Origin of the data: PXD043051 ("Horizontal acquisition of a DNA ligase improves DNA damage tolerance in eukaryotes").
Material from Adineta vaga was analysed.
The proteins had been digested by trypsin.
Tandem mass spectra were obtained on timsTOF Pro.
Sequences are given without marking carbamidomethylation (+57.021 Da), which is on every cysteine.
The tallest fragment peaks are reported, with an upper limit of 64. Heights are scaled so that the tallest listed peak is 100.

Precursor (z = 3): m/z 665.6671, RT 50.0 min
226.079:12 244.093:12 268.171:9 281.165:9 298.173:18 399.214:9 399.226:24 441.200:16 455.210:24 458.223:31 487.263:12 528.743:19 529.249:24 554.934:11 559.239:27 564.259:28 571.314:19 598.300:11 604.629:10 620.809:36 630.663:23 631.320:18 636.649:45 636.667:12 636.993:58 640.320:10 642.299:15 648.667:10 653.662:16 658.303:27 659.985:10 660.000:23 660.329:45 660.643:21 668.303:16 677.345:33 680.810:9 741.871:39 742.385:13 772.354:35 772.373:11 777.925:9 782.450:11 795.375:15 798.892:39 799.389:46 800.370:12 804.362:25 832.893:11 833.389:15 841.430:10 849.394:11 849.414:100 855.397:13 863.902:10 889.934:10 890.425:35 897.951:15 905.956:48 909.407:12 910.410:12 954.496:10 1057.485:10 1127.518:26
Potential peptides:
* SPLTNELIAFHNVCSHR 99%
Mods: only the fixed ones
Molecular formula: C86H135N27O26S
Precursor error: +0.1 ppm
Cleavages seen: 14 of 16
Peak assignments: {"y3 +SHR": 399.21, "y4 +C": 559.24, "y5 +V": 658.30, "y6 +N": 772.35, "y7 +H": 909.41, "y7 2+": 455.21, "y8 2+ +F": 528.74, "y9 +A": 1127.52, "y9 2+": 564.26, "y10 2+ +I": 620.81, "y11 2+ +L": 677.35, "y12 2+ +E": 741.87, "y14 2+ +TN": 849.41, "y15 2+ +L": 905.96, "y16 2+ +P": 954.50, "b3 +SPL": 298.17, "b4 +T": 399.23, "b6 +NE": 642.30, "b14 2+": 798.89, "b12-H2O 2+": 660.33, "precursor-NH3 3+": 659.99, "internal NE": 244.09, "internal LTNE": 458.22, "y8 2+ 13C": 529.25, "b14 2+ 13C": 799.39, "y7 13C": 910.41}